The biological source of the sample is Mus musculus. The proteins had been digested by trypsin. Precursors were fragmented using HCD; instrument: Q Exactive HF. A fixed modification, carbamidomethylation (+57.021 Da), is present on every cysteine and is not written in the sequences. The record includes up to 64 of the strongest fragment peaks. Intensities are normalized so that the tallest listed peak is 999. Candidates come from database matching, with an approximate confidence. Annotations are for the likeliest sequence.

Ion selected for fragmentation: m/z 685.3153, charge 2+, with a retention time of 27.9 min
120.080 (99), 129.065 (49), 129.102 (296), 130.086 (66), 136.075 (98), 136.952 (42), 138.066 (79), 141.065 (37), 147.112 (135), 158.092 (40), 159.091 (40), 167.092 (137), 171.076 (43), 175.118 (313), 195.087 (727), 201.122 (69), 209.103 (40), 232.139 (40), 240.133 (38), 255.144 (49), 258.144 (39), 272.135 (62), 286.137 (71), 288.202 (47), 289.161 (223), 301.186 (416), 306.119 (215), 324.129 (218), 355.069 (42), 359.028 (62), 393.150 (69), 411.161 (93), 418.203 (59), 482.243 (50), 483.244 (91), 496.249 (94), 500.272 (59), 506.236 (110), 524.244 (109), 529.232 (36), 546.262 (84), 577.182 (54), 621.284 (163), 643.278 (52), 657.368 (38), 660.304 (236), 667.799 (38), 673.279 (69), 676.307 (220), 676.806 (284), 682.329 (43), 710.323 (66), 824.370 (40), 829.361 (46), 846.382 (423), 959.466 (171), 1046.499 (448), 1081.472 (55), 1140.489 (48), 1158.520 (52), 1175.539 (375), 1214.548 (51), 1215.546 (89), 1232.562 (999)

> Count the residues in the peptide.
11 residues.

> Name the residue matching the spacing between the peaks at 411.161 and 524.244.
The match is leucine or isoleucine (L/I): gap 113.083, residue mass 113.084.

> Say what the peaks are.
y1 +R (175.118), y2 +N (289.161), y3 +E (418.203), y4 +Q (546.262), y5 +N (660.304), y6 +W (846.382), y7 +L (959.466), y8 +S (1046.499), y9 +E (1175.539), y10 +G (1232.562), b2 +HG (195.087), b3 +E (324.129), b4 +S (411.161), b5 +L (524.244), b6 +W (710.323), b7 +N (824.370), b9 +QE (1081.472), y1-NH3 (158.092), y2-NH3 (272.135), y4-NH3 (529.232), y5-NH3 (643.278), y6-NH3 (829.361), y9-NH3 (1158.520), y10-H2O (1214.548), b3-H2O (306.119), b4-H2O (393.150), b5-H2O (506.236), a2 (167.092), a5 (496.249), a6 (682.329), precursor-H2O^2 (676.307), precursor-NH3^2 (676.806), internal-SL (201.122), immonium W (159.091)

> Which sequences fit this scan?
HGESLWNQENR - confident

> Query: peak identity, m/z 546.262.
Peak m/z 546.262 -> y4: the last 4 residues (QENR), charge 1+.

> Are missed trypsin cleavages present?
Missed cleavages: none.

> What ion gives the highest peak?
The peak at m/z 1232.562 belongs to y10, i.e. the last 10 residues (GESLWNQENR), charge 1+.

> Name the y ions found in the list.
y1, y2, y3, y4, y5, y6, y7, y8, y9 and y10.